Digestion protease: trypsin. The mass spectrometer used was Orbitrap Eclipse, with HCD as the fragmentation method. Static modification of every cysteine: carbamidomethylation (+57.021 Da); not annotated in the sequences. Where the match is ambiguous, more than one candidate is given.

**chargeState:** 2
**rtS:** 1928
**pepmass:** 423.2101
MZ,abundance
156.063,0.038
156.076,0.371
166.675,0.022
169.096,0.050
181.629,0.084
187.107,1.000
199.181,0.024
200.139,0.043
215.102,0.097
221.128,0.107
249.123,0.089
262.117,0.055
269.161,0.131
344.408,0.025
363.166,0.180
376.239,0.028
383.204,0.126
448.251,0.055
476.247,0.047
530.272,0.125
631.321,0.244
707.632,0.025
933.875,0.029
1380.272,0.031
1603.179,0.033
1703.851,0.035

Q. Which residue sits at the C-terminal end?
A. That is histidine (H).

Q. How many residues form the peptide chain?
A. Length: 7 residues.

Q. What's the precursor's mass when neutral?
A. Taking the proton mass 1.00728 off the m/z and then multiplying by 2 gives 844.406 Da.

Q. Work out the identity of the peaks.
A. {"y1+ +H": 156.076, "y2+ +I": 269.161, "y3+ +N": 383.204, "y4+ +F": 530.272, "y5+ +T": 631.321, "b2+ +DV": 215.102, "a2+": 187.107, "int(TF-CO)": 221.128, "int(TF)": 249.123, "int(FN)": 262.117, "int(TFN)": 363.166, "int(TFNI)": 476.247}

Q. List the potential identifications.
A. DVTFNIH
Confidence in the match: 0.99

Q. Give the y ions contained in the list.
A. y1, y2, y3, y4 and y5.